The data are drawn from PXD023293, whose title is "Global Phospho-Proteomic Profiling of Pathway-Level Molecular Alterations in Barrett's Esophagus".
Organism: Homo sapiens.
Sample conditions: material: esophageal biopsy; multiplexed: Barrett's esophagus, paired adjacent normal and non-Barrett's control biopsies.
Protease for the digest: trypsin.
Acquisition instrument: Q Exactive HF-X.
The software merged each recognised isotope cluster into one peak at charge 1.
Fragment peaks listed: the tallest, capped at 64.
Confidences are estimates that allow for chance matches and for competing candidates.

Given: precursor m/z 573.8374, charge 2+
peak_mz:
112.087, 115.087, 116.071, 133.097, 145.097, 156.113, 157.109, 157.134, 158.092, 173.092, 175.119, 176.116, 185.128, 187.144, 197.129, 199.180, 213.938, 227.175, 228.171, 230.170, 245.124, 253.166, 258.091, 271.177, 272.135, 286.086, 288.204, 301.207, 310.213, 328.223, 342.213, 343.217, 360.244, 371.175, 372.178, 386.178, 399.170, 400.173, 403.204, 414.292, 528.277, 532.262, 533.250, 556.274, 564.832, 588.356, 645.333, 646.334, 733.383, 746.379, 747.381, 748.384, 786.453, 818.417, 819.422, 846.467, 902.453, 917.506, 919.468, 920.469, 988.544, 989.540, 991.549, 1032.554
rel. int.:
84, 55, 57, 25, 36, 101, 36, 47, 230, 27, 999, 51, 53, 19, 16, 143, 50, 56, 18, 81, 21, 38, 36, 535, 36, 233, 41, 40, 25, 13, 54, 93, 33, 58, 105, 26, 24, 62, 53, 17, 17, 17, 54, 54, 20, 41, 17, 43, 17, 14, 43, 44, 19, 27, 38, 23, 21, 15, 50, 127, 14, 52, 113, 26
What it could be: {"[+229.1629]-AISSPTVSR": 0.98}
Modifications: a TMT 6/10/11-plex tag on the N-terminus | Molecular formula: C46[13C]4H88N13[15N]O16 | Bond coverage: 5 of 8 | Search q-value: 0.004 | Source protein: Tubulin polymerization-promoting protein (TPPP, O94811) | Residues: 157-165 | Precursor neutral mass: 1145.660 Da | Residues the ladder does not order: P5-T6, V7-S8
Fragment annotation: 112.087 -> imm R-17, 157.109 -> y1-18, 158.092 -> y1-17, 175.119 -> y1, 230.170 -> whole tag, 245.124 -> y2-17, 301.207 -> b1, 414.292 -> b2, 564.832 -> parent-18^2+, 588.356 -> b4, 733.383 -> y7, 786.453 -> b6, 846.467 -> y8